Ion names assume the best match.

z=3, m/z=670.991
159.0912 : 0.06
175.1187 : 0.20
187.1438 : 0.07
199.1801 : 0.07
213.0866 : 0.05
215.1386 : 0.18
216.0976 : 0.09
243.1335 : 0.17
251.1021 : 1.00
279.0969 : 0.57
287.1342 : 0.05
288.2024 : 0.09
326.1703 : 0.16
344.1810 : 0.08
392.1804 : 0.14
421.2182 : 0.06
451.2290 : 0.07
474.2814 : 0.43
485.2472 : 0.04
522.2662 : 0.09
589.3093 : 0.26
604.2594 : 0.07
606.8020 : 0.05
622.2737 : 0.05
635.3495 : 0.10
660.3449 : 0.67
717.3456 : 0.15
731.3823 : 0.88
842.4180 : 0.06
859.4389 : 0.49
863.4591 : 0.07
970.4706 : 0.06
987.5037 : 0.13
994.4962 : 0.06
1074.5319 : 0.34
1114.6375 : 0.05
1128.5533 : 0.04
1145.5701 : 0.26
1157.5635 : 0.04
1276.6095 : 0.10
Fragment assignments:
  159.0912 Imm-W
  175.1187 y1
  187.1438 int(TL-28)
  215.1386 int(TL)
  216.0976 int(SQ)
  243.1335 int(LE)
  251.1021 a2
  279.0969 b2
  287.1342 int(ASQ)
  288.2024 y2
  326.1703 int(LET-18)
  344.1810 int(LET)
  392.1804 b3
  421.2182 y7-18^2+
  474.2814 y3
  485.2472 y8-18^2+
  589.3093 y4
  604.2594 b5-18
  622.2737 b5
  660.3449 y5
  717.3456 b6-18
  731.3823 y6
  842.4180 y7-17
  859.4389 y7
  970.4706 y8-17
  987.5037 y8
  1074.5319 y9
  1145.5701 y10
  1276.6095 y11
Interpretation: DYLETLMASQQAADWIR
Confidence: almost certain
Chemical formula: C88H135N23O29S | Share of listed intensity explained: 91% | Bond coverage: 14 of 16 | Source protein: tRNA-dihydrouridine(47) synthase [NAD(P)(+)]-like (Dus3l, Q91XI1) | Organism: Mus musculus | Neutral mass: 2009.951 Da

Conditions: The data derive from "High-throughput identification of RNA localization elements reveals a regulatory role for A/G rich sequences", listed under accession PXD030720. organism=Mus musculus. Sample details: material: RNA pull-down eluate from differentiated neuronal cell lysate; extract: desthiobiotinylated RNA affinity purification. The digest was prepared with trypsin. Spectrometer: Q Exactive HF. Peaks come from MaxQuant's processed lists, in which most multiply charged fragments are given as 1+.